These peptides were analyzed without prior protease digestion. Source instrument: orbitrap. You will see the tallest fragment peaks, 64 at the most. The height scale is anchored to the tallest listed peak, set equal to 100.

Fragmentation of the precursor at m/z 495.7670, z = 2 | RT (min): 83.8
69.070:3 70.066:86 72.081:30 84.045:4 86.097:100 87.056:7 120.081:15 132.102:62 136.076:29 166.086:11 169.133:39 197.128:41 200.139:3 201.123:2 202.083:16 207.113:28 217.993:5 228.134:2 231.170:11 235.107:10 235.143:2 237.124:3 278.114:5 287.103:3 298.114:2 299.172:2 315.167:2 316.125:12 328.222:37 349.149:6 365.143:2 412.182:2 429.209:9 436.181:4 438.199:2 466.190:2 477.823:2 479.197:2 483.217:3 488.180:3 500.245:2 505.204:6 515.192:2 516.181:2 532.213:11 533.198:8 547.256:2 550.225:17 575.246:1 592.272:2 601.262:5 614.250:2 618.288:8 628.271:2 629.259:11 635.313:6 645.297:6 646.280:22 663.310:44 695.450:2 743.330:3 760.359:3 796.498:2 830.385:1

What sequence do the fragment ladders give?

The precursor at m/z 495.7670 with charge 2+ has a neutral mass of 989.519 Da.

y series (read from the C-terminus; start 19.018, water plus a proton):
y1 132.102: +113.084 = L/I
y2 231.170: +99.068 = V
y3 328.222: +97.052 = P
Mass difference, last y ion to MH+: 662.30 = a stretch of undetermined residues

Reading from the N-terminal end, the b series starts at a proton (1.007):
b2 235.107: +234.100 = a gap, perhaps A + Y, or F + S, or H + P
b3 349.149: +114.042 = N
b4 436.181: +87.032 = S
b5 550.225: +114.044 = N
b6 663.310: +113.085 = L/I
b7 760.359: +97.049 = P
Beyond the last b ion, up to the whole peptide (MH+, less water): 212.16 = a gap, perhaps L/I + V

Together the steps give [gap 234.100]NSNLPVL, with each open stretch written as its mass. L is written for L/I.

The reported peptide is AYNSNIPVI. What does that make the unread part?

AY weighs 234.100, for the gap of 234.100.
Total: 989.518 Da calculated, 989.519 Da from the precursor.

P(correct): 99%
Peak annotations:
imm. L/I	86.097
imm. P	70.066
y(1)	132.102
b(6)	663.310
int. PV	197.128
int. PV-CO	169.133
y(3)	328.222
imm. V	72.081
imm. Y	136.076
a(2)	207.113
b(6)-NH3	646.280
b(5)	550.225
int. NS	202.083
int. NSN	316.125
b(5)-H2O	532.213
y(2)	231.170
b(2)	235.107
int. NSNI	429.209
b(5)-NH3	533.198
imm. N	87.056
b(3)	349.149
b(6)-H2O	645.297
a(6)	635.313
int. YN	278.114
b(4)	436.181
int. NI-CO	200.139
b(7)-NH3	743.330
b(7)	760.359
int. NI	228.134
int. SNI	315.167
int. NSN-H2O	298.114
int. YNS	365.143